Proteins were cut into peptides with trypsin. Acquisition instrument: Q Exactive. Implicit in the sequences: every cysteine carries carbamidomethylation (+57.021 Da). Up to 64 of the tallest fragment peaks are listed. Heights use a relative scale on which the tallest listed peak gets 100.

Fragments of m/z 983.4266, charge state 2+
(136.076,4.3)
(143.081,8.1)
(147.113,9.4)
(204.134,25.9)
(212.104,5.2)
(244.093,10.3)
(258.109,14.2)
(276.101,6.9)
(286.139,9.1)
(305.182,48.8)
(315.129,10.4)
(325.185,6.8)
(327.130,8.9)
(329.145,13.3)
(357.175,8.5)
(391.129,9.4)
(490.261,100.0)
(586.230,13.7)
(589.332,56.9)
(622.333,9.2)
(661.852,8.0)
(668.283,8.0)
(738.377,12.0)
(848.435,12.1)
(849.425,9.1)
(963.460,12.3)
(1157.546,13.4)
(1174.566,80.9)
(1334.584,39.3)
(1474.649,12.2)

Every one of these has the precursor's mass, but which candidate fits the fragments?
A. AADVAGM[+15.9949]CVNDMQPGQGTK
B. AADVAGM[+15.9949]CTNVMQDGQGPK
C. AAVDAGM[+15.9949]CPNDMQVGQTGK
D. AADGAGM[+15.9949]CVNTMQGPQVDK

AAVDAGM[+15.9949]CPNDMQVGQTGK, option C. Per candidate, the matched b and y ions number 8 for A, 6 for B, 11 for C and 4 for D.

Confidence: near certain
Peaks accounted for:
y_1 147.113
y_2 204.134
y_3 305.182
y_5 490.261
y_6 589.332
y_8 848.435
y_9 963.460
y_11 1174.566
y_12 1334.584
b_2 143.081
b_4 357.175
y_14-CH4SO 1474.649
internal PN 212.104
internal DAG 244.093
internal AGM[+15.9949] 276.101
internal AVD 286.139
internal PND 327.130
internal DAGM[+15.9949] 391.129
internal PNDMQ 586.230